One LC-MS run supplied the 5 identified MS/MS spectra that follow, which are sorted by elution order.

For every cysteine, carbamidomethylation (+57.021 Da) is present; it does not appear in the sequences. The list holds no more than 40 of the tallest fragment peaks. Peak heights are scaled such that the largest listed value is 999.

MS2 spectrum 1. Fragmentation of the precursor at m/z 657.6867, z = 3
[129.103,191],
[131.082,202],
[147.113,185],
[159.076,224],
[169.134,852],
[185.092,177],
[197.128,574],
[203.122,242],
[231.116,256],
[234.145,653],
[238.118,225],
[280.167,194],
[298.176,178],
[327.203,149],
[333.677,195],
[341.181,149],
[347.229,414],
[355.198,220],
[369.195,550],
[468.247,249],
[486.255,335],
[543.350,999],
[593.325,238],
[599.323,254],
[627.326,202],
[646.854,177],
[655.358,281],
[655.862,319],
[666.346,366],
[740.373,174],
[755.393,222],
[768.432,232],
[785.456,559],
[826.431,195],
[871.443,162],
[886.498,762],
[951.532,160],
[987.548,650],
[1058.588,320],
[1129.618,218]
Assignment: ASPVTTSPTAATTQNPVLSK
Probability correct: 0.99
Formula: C84H143N23O31
Cleavages seen: 11 of 19
Observed mass: 1970.038 Da
Ions assigned: 129.10 (y1-H2O) | 131.08 (a2) | 147.11 (y1) | 159.08 (b2) | 169.13 (internal PV-CO) | 185.09 (internal SP) | 197.13 (internal PV) | 234.15 (y2) | 238.12 (b3-H2O) | 280.17 (internal PVT-H2O) | 298.18 (internal PVT) | 327.20 (a4) | 341.18 (internal PTAA) | 347.23 (y3) | 355.20 (b4) | 486.26 (internal PVTTS) | 543.35 (y5) | 655.36 (y13-H2O²⁺) | 655.86 (y13-H2O²⁺+i) | 768.43 (y7-NH3) | 785.46 (y7) | 886.50 (y8) | 987.55 (y9) | 1058.59 (y10) | 1129.62 (y11)

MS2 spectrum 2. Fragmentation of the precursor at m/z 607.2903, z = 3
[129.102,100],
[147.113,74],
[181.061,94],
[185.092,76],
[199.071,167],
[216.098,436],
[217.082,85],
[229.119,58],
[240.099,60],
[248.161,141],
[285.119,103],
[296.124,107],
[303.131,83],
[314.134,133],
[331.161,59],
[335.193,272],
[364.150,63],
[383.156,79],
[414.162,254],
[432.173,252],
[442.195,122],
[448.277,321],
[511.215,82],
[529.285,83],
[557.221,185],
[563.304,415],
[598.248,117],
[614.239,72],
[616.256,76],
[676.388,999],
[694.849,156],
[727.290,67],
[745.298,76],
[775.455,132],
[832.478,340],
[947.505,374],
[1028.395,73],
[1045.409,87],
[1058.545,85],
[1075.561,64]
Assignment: SQSEPSEQDGVLDLSTK
Probability correct: 0.99
Formula: C74H122N20O33
Cleavages seen: 14 of 16
Observed mass: 1818.849 Da
Ions assigned: 129.10 (y1-H2O) | 147.11 (y1) | 185.09 (internal PS) | 199.07 (b2-NH3) | 216.10 (b2) | 217.08 (internal SE) | 229.12 (internal LD) | 248.16 (y2) | 285.12 (b3-H2O) | 296.12 (internal SEP-H2O) | 303.13 (b3) | 314.13 (internal SEP) | 335.19 (y3) | 414.16 (b4-H2O) | 432.17 (b4) | 442.20 (internal QSEP) | 448.28 (y4) | 511.22 (b5-H2O) | 529.29 (y10-H2O²⁺) | 557.22 (internal PSEQD) | 563.30 (y5) | 598.25 (b6-H2O) | 614.24 (internal PSEQDG) | 616.26 (b6) | 676.39 (y6) | 694.85 (y13²⁺) | 727.29 (b7-H2O) | 745.30 (b7) | 775.46 (y7) | 832.48 (y8) | 947.51 (y9) | 1045.41 (b10) | 1058.55 (y10-NH3) | 1075.56 (y10)

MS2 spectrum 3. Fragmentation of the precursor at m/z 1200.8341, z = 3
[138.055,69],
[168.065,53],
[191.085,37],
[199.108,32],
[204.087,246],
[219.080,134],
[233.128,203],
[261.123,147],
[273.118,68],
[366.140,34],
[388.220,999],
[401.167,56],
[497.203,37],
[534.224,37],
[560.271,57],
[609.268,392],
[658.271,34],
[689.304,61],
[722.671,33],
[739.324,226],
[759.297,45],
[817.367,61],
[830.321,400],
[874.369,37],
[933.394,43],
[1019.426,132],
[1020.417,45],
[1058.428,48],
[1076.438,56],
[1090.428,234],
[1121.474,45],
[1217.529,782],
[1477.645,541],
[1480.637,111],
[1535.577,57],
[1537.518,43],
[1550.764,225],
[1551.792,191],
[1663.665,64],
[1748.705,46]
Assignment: SM[Oxidation]LDAGPDSWGSDAEQSTSGQPYPTSDQEGDPGSK
Probability correct: 0.90
Formula: C147H218N40O64S
Cleavages seen: 11 of 34
Observed mass: 3599.480 Da
Ions assigned: 199.11 (internal PT) | 233.13 (internal PY-CO) | 261.12 (internal PY) | 273.12 (internal SGQ) | 388.22 (y4) | 401.17 (internal PTSD) | 534.22 (b5) | 560.27 (y6) | 609.27 (y12²⁺) | 658.27 (internal PTSDQE) | 689.30 (y7) | 739.32 (y14²⁺) | 817.37 (y8) | 1019.43 (y10) | 1058.43 (b10-H2O) | 1076.44 (b10) | 1217.53 (y12) | 1477.65 (y14) | 1535.58 (b15) | 1663.67 (b16) | 1748.71 (y34-NH3²⁺)

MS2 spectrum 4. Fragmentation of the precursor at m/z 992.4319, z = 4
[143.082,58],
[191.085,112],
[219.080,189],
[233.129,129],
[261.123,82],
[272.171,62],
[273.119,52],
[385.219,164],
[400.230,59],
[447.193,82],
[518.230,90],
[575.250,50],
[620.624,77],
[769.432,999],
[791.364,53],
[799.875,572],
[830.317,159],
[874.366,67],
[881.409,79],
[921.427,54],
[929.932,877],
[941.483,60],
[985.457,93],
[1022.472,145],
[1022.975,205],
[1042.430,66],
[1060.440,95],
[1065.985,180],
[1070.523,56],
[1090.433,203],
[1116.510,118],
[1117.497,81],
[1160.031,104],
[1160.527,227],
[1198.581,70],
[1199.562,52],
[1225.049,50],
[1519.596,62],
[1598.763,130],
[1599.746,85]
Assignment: SMLDAGPDSWGSDAEQSTSGQPYPTSDQEGDPGSKQPR picked at isotope +1
Probability correct: 0.90
Formula: C163H245N47O67S
Cleavages seen: 20 of 37
Observed mass: 3965.698 Da (M+1 peak)
Ions assigned: 191.09 (a2) | 219.08 (b2) | 233.13 (internal PY-CO) | 261.12 (internal PY) | 272.17 (y2) | 273.12 (internal SGQ) | 385.22 (y7²⁺) | 400.23 (y3) | 447.19 (b4) | 518.23 (b5) | 575.25 (b6) | 769.43 (y7) | 791.36 (y15-NH3²⁺) | 799.88 (y15²⁺) | 874.37 (b9) | 881.41 (y16²⁺) | 929.93 (y17²⁺) | 941.48 (y9) | 985.46 (y18-NH3²⁺) | 1022.47 (y19²⁺) | 1022.98 (y19²⁺+i) | 1042.43 (b10-H2O) | 1060.44 (b10) | 1065.99 (y20²⁺) | 1070.52 (y10) | 1116.51 (y21²⁺) | 1160.03 (y22²⁺) | 1160.53 (y22²⁺+i) | 1198.58 (y11) | 1519.60 (b15)

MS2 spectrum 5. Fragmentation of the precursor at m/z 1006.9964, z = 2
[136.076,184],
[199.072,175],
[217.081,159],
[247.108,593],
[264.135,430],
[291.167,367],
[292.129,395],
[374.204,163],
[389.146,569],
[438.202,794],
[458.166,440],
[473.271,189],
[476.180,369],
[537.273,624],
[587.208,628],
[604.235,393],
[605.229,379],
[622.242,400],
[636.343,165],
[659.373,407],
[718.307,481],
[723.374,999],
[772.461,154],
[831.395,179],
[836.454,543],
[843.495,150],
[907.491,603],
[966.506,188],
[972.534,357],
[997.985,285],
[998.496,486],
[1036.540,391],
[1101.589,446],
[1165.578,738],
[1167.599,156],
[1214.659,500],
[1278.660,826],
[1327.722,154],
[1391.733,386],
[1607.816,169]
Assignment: QYNSEILEEAISVVM[Oxidation]SGK
Probability correct: 0.99
Formula: C86H141N21O32S
Cleavages seen: 13 of 17
Observed mass: 2011.978 Da
Ions assigned: 136.08 (imm. Y) | 199.07 (internal SE-H2O) | 217.08 (internal SE) | 264.14 (a2) | 291.17 (y3) | 292.13 (b2) | 374.20 (y4-CH4SO) | 389.15 (b3-NH3) | 438.20 (y4) | 473.27 (y5-CH4SO) | 476.18 (b4-NH3) | 537.27 (y5) | 604.24 (b5-H2O) | 605.23 (b5-NH3) | 622.24 (b5) | 636.34 (y6) | 659.37 (y7-CH4SO) | 718.31 (b6-NH3) | 723.37 (y7) | 772.46 (y8-CH4SO) | 831.40 (b7-NH3) | 836.45 (y8) | 843.50 (y9-CH4SO) | 907.49 (y9) | 972.53 (y10-CH4SO) | 997.99 (prec-H2O²⁺) | 998.50 (prec-NH3²⁺) | 1036.54 (y10) | 1165.58 (y11) | 1214.66 (y12-CH4SO) | 1278.66 (y12) | 1391.73 (y13) | 1607.82 (y15)

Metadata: Sample source (organism): Homo sapiens. The enzyme used for digestion was trypsin. Acquired with HCD fragmentation.